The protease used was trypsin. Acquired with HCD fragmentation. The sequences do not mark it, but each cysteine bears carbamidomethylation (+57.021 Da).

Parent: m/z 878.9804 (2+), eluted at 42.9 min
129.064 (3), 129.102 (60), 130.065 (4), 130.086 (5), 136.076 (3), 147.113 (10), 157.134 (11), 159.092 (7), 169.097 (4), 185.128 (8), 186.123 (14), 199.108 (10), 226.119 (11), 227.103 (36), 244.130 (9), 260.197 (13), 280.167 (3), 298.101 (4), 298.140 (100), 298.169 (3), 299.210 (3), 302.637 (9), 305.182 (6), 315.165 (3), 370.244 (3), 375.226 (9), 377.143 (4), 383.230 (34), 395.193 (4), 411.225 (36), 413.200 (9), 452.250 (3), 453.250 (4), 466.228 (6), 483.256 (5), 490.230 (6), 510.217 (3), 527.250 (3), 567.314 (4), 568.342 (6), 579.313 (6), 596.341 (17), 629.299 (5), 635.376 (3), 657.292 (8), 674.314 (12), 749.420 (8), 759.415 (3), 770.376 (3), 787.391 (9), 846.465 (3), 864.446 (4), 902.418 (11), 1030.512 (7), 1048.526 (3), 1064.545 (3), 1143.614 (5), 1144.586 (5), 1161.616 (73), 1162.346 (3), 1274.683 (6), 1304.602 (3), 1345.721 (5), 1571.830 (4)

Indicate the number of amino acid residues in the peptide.
Peptide length = 16 residues.

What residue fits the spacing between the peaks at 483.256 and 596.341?
For a gap of 113.085, the match is leucine or isoleucine (L/I), with residue mass 113.084.

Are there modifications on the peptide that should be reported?
No, none.

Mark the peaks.
169.10 b2-NH3, 186.12 b2, 260.20 y2, 298.14 int PEA, 375.23 y3, 377.14 int DNF, 395.19 b4-NH3, 411.23 int PEAI, 413.20 int PSLD, 466.23 b5-NH3, 483.26 b5, 490.23 int LDNF, 568.34 a6, 579.31 b6-NH3, 596.34 b6, 635.38 y5, 674.31 int PSLDNF, 749.42 y6, 864.45 y7, 1143.61 y10-H2O, 1144.59 y10-NH3, 1161.62 y10, 1571.83 y14

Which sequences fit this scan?
GKPEAIPSLDNFIDKL
Certainty: 98%

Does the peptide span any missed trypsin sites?
After K15; 1 in total.

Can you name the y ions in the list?
y2, y3, y5, y6, y7, y10 and y14.

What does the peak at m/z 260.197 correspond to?
Peak at m/z 260.197, assigned y2: the last 2 residues (KL), charge 1+.